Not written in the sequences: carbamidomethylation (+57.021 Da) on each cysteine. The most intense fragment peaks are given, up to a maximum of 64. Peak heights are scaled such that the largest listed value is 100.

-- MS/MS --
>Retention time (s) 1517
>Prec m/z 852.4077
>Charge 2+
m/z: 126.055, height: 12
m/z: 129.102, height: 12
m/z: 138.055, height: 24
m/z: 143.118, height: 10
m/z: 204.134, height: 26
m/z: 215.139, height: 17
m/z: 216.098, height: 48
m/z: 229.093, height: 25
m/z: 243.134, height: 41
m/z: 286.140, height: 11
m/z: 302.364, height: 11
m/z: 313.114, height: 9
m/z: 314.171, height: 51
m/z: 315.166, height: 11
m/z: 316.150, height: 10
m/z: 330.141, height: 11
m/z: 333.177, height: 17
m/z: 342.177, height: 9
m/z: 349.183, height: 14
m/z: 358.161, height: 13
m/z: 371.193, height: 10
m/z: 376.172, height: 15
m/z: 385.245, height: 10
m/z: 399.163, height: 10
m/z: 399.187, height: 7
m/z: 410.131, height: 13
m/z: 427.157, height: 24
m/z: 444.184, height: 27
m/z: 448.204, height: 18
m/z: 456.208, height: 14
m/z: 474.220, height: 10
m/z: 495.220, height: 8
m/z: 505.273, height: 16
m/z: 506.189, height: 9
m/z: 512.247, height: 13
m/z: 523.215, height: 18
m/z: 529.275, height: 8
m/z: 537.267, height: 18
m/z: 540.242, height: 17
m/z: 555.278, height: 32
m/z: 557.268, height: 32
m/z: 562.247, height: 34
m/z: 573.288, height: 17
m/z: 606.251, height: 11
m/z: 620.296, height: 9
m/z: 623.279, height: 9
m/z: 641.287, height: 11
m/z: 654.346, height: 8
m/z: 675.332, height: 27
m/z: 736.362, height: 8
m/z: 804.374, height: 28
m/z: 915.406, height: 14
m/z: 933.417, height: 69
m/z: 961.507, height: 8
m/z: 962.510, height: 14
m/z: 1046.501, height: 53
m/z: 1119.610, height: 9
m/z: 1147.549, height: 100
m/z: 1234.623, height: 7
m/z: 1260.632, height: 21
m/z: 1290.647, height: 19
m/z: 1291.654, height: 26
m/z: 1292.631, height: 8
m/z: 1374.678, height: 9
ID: TNNNLTIEELNDEGK
Confidence in the match: 99%
Modified residues: none
Molecular formula: C69H114N20O30
Theoretical neutral mass: 1702.8010 Da
Explained intensity: 59%
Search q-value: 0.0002
Protein's organism: Legionella pneumophila
Precursor neutral mass: 1702.801 Da
Specificity: one end was not made by the enzyme
Identified fragments: y2 = 204.134 | y3 = 333.177 | y4 = 448.204 | y5 = 562.247 | y6 = 675.332 | y7 = 804.374 | y8 = 933.417 | y9 = 1046.501 | y10 = 1147.549 | y11 = 1260.632 | y12 = 1374.678 | b2 = 216.098 | b3 = 330.141 | b4 = 444.184 | b5 = 557.268 | y1-H2O = 129.102 | y3-H2O = 315.166 | y3-NH3 = 316.150 | y8-H2O = 915.406 | b3-NH3 = 313.114 | b4-NH3 = 427.157 | b5-NH3 = 540.242 | b6-NH3 = 641.287 | a5 = 529.275 | internal LT = 215.139 | internal NN = 229.093 | internal IE = 243.134 | internal NNL = 342.177

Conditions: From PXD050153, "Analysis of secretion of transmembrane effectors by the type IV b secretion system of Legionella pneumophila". The sample material stems from Legionella pneumophila. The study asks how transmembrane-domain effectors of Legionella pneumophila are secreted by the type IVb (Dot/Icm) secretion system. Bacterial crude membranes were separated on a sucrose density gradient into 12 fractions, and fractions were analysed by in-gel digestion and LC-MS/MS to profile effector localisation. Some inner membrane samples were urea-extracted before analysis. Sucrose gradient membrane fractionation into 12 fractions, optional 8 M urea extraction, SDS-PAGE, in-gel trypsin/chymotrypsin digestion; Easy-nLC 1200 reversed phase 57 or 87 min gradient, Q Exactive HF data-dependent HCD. Peptides were produced with trypsin as the protease. Spectra were acquired by HCD fragmentation.